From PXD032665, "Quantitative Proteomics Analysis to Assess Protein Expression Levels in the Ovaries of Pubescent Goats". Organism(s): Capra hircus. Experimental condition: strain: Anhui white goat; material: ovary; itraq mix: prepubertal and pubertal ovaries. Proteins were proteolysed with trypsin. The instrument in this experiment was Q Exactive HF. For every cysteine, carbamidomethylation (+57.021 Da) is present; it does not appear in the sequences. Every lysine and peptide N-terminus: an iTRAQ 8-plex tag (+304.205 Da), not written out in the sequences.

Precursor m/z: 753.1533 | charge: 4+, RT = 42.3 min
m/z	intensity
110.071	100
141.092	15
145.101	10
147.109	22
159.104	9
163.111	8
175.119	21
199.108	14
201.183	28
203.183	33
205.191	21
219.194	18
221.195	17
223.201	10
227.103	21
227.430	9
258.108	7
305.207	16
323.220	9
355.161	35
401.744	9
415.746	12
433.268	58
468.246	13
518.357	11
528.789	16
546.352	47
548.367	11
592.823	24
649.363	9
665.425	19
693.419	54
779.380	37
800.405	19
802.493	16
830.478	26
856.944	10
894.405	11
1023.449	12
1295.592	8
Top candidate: QLFHPEQLISGKEDAANNYAR (prob. 99%)
PTMs: only the fixed ones; Elemental formula: C119[13C]14H209N37[15N]2O40; Calculated monoisotopic mass: 3008.5929 Da; Intensity explained: 68%; Cleavages seen: 12 of 20; Measured neutral mass: 3008.584 Da; Residues whose order the peaks leave open: P5-E6, S10-K12, A15-A20
Fragment matches: 110.07 [imm(H)]; 175.12 [y1]; 199.11 [int(PE-28)]; 227.10 [int(PE)]; 258.11 [int(EQ)]; 355.16 [int(PEQ)]; 415.75 [b4^2]; 433.27 [b1]; 468.25 [int(PEQL)]; 518.36 [a2]; 528.79 [b6^2]; 546.35 [b2]; 592.82 [b7^2]; 649.36 [b8^2]; 665.43 [a3]; 693.42 [b3]; 779.38 [y7]; 800.41 [y12^2]; 830.48 [b4]; 856.94 [y13^2]; 894.41 [y8]; 1023.45 [y9]